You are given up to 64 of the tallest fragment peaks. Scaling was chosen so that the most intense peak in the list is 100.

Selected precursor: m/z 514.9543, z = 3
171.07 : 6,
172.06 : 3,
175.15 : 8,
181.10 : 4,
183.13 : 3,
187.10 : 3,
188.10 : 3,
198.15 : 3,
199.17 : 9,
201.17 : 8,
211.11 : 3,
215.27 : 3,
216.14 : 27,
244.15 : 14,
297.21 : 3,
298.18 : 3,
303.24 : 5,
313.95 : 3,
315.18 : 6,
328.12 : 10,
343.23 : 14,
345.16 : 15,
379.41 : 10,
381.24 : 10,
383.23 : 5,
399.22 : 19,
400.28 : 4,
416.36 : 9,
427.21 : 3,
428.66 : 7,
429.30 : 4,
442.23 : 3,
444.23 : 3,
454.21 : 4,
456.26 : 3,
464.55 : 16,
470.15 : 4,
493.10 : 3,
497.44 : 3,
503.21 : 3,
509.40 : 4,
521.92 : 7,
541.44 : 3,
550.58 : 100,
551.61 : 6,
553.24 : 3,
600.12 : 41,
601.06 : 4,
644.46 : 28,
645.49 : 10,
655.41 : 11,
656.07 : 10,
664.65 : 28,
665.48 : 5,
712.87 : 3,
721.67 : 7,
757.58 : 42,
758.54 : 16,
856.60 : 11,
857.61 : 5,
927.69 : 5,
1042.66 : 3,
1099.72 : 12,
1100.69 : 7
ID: TNEVGDAVIEVLKR, 99%
Formula: C66H115N19O23 | Calculated mass: 1541.8413 Da | Precursor error: -0.2 ppm | Share of listed intensity explained: 75% | Backbone bonds with an ion: 12 of 13 | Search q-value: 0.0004 | Organism: Ruminiclostridium cellulolyticum | Measured neutral mass: 1541.841 Da
Peak labels:
175.15	y1
303.24	y2
416.36	y3
644.46	y5
757.58	y6
379.41	y6(2+)
856.60	y7
927.69	y8
464.55	y8(2+)
1042.66	y9
521.92	y9(2+)
1099.72	y10
550.58	y10(2+)
600.12	y11(2+)
664.65	y12(2+)
721.67	y13(2+)
216.14	b2
345.16	b3
444.23	b4
399.22	y3-NH3
497.44	y4-H2O
655.41	y12-H2O(2+)
198.15	b2-H2O
199.17	b2-NH3
328.12	b3-NH3
427.21	b4-NH3
188.10	a2
400.28	y3-NH3 iso1
645.49	y5 iso1
758.54	y6 iso1
857.61	y7 iso1
1100.69	y10 iso1

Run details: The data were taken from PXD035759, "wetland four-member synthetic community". Conditions of this sample: organism: Ruminiclostridium cellulolyticum + Desulfovibrio vulgaris + Methanospirillum hungatei + Methanosaeta concilii; strain: H10 + Hildenborough + JF-1 + GP6; material: cells (quad-culture cell pellet); medium: modified VM medium with 10 g/L cellulose. Cleavage enzyme: trypsin. Measured on LTQ Orbitrap Elite (HCD). MS2 resolution: low (0.5 m/z tolerance).